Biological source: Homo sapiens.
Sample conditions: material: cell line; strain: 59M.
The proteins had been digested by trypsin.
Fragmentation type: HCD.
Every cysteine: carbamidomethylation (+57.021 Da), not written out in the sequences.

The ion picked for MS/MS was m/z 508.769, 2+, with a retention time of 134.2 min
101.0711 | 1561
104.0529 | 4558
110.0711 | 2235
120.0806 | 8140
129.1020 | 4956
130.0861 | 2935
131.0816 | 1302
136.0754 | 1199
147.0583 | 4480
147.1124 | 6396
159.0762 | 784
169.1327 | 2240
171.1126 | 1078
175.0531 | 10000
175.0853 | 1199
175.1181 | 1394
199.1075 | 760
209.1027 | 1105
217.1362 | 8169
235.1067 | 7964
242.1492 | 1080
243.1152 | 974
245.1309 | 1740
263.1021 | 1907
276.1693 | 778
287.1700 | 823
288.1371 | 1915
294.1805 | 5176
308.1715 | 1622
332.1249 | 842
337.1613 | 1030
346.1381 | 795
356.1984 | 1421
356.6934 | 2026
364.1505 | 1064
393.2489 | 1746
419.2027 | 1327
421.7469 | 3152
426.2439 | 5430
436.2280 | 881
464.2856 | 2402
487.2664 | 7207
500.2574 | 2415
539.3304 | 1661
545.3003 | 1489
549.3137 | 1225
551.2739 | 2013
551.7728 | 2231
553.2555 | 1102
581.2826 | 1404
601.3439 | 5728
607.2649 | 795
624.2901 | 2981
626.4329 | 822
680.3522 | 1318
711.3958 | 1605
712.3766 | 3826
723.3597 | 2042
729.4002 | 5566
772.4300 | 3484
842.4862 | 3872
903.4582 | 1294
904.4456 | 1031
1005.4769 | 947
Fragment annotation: imm(Q) (101.0711); imm(M) (104.0529); imm(H) (110.0711); imm(F) (120.0806); y1-H2O (129.1020); y1-NH3 (130.0861); a1 (147.0583); y1 (147.1124); int(AV) (171.1126); b1 (175.0531); int(HA) (209.1027); int(IQ) (242.1492); y2-H2O (276.1693); b2 (288.1371); y2 (294.1805); int(HAV) (308.1715); int(QHA) (337.1613); y6-NH3 2+ (356.6934); y3 (393.2489); y7 2+ (421.7469); int(QHAV) (436.2280); y4 (464.2856); p-NH3 2+ (500.2574); b4 (553.2555); y5 (601.3439); b5-NH3 (607.2649); b5 (624.2901); y6-NH3 (712.3766); b6 (723.3597); y6 (729.4002); y7 (842.4862)
Candidate sequences:
- (carb)-MIQHAVFK (0.99)
Molecular formula: C46H73N13O11S; Share of listed intensity explained: 59%; Protein match: Signal recognition particle subunit SRP54 (SRP54, P61011); Location: 74-81